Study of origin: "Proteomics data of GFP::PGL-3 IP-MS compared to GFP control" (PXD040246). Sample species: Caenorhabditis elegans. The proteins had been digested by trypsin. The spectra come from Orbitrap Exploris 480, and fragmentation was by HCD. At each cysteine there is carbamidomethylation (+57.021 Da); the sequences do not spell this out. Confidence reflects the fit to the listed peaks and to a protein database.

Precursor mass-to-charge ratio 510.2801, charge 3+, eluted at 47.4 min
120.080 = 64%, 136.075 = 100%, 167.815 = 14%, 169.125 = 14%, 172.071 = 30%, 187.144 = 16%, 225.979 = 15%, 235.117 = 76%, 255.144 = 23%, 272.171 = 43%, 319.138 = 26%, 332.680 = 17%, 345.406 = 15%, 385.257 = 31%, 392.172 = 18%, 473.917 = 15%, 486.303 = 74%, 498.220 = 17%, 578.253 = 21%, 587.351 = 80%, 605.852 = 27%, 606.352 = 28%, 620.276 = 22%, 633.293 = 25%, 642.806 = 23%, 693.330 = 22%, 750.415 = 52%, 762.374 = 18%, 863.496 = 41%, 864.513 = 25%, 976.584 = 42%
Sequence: NGFPHLLYTTLPR
Estimated confidence: 0.99
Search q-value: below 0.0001; Organism: Caenorhabditis elegans; Order taken from the database: N1-G2, P4-H5, P12-R13
Peak assignments:
272.171	y2
385.257	y3
486.303	y4
587.351	y5
750.415	y6
863.496	y7
976.584	y8
605.852	y10++
172.071	b2
319.138	b3
255.144	y2-NH3
235.117	int(PH)
120.080	imm F
136.075	imm Y
606.352	y10++ iso1